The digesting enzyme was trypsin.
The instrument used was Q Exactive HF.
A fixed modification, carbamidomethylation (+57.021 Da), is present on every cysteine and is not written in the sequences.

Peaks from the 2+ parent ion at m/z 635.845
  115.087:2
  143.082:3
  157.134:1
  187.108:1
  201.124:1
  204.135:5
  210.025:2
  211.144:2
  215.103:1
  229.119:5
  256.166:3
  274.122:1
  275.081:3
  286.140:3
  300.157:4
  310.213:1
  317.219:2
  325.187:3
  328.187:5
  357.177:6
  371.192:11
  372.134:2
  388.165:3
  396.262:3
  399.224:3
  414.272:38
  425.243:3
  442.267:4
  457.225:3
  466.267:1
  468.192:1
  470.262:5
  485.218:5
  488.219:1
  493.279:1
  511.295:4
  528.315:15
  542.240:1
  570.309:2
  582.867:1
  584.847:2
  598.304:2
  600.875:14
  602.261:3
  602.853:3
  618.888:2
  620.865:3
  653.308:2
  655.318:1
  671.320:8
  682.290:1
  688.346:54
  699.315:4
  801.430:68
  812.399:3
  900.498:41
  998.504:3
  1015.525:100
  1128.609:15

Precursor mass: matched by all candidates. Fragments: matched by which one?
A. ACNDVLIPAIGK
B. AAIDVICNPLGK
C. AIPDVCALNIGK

B, i.e. AAIDVICNPLGK. Per candidate, the matched b and y ions number 2 for A, 13 for B and 2 for C.

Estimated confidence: firm, 99%
Labelled peaks: a2 at 115.087, b2 at 143.082, y2-17 at 187.108, int. ID-28 at 201.124, y2 at 204.135, int. PL at 211.144, int. DV at 215.103, int. ID at 229.119, b3 at 256.166, int. IC at 274.122, int. CN at 275.081, int. AID at 300.157, y3 at 317.219, int. NPL at 325.187, int. IDV at 328.187, b4 at 371.192, int. CNP at 372.134, int. ICN at 388.165, y4-18 at 396.262, int. AIDV at 399.224, y4 at 414.272, a5 at 442.267, b5 at 470.262, int. ICNP at 485.218, int. DVIC at 488.219, y5 at 528.315, y6-17 at 671.320, y6 at 688.346, y7 at 801.430, y8 at 900.498, y9-17 at 998.504, y9 at 1015.525, y10 at 1128.609